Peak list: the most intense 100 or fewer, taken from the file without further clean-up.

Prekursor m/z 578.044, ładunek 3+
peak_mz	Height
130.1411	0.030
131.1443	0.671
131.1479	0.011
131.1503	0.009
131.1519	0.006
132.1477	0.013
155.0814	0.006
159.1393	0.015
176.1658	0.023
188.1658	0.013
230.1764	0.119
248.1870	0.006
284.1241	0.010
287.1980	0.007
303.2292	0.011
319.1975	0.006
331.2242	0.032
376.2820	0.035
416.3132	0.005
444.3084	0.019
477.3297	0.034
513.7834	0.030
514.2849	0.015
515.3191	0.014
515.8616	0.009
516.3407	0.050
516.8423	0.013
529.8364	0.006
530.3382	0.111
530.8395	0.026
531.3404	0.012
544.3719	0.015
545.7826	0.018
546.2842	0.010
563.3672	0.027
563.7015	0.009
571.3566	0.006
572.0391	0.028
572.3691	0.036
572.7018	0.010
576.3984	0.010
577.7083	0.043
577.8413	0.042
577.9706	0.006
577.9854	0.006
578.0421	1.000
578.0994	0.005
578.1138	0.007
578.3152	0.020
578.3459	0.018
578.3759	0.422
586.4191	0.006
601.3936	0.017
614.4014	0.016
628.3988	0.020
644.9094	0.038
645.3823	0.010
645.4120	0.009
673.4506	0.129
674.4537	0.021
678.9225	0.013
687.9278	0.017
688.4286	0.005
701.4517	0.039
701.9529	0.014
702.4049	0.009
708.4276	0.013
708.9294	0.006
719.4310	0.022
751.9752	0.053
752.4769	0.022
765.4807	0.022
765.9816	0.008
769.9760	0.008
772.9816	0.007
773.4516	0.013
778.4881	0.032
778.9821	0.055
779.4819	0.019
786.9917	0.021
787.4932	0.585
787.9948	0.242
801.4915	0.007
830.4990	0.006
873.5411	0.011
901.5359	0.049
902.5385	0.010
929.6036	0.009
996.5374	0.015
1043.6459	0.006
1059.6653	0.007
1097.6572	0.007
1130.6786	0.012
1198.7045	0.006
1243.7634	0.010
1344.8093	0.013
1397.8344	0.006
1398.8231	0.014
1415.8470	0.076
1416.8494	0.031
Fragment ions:
| m/z | ion |
|---|---|
| 578.0421 | p³⁺ |
| 131.1443 | reporter |
| 673.4506 | y4 |
| 530.3382 | b6²⁺ |
| 701.4517 | y9²⁺ |
| 644.9094 | y8²⁺ |
| 572.3691 | p-NH3³⁺ |
| 376.2820 | y1 |
| 477.3297 | y2 |
| 331.2242 | b1 |
| 130.1411 | reporter |
| 572.0391 | p-H2O³⁺ |
| 530.8395 | b6²⁺ iso1 |
| 674.4537 | y4 iso1 |
| 628.3988 | b8²⁺ |
| 444.3084 | b2 |
| 601.3936 | y7²⁺ |
| 544.3719 | y6²⁺ |
| 701.9529 | y9²⁺ iso1 |
| 678.9225 | b9²⁺ |
| 531.3404 | b6²⁺ iso2 |
| 303.2292 | a1 |
| 131.1479 | reporter |
| 645.3823 | b4 |
| 576.3984 | y3 |
| 572.7018 | p-NH3³⁺ iso1 |
| 131.1503 | reporter |
| 515.8616 | y5²⁺ |
| 702.4049 | b5 |
| 645.4120 | y8²⁺ iso1 |
| 1059.6653 | b6 |
| 131.1519 | reporter |
| 416.3132 | a2 |
Top candidate: (tmt)-TLSNGK(tmt)PVTK(tmt), very strong
Mods: a TMT 6/10/11-plex tag on the N-terminus, a TMT 6/10/11-plex tag on K6 and a TMT 6/10/11-plex tag on K10; Intensity explained: 50%; Backbone bonds with an ion: 9 of 9; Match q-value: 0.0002; Source protein: Malate synthase A (aceB, P08997); Location: 467-476

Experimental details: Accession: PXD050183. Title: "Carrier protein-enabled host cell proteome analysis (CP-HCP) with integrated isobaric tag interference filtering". Derived from Escherichia coli. Recorded for this sample: strain: DH5-alpha; material: cell lysate digest; medium: LB broth. Enzymatic digestion was performed using trypsin. Tandem mass spectra were obtained on Orbitrap Fusion by means of HCD fragmentation.